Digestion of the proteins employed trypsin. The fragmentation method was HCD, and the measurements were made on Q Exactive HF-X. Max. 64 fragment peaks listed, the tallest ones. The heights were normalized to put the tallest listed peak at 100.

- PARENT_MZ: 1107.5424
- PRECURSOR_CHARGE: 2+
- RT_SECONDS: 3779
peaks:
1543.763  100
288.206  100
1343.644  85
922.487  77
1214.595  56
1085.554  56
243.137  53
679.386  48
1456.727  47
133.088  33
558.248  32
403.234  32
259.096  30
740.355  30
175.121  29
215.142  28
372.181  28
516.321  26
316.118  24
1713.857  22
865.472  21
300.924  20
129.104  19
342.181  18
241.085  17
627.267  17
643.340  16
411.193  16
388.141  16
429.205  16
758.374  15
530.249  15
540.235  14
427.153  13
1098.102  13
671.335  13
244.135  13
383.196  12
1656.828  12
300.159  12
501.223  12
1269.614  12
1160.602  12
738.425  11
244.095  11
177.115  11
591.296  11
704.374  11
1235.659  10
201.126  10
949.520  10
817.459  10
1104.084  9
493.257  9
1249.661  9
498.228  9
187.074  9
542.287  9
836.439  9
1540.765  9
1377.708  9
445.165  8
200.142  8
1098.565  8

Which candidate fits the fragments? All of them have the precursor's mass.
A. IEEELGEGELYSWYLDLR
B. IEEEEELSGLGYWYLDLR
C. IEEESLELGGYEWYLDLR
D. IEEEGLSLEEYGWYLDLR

D, IEEEGLSLEEYGWYLDLR.

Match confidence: 90%
Assigned peaks: 175.12 y1, 187.07 internal EG, 201.13 internal LS, 215.14 a2, 241.09 internal EE-18, 243.14 b2, 259.10 internal EE, 288.21 y2, 300.16 internal EGL, 316.12 internal EEG, 372.18 b3, 388.14 internal EEE, 403.23 y3, 429.21 internal EEGL, 445.17 internal EEEG, 501.22 b4, 516.32 y4, 530.25 a5, 540.24 b5-18, 558.25 b5, 643.34 a6, 671.34 b6, 679.39 y5, 740.36 b7-18, 758.37 b7, 865.47 y6, 922.49 y7, 1085.55 y8, 1214.60 y9, 1343.64 y10, 1456.73 y11, 1543.76 y12, 1656.83 y13, 1713.86 y14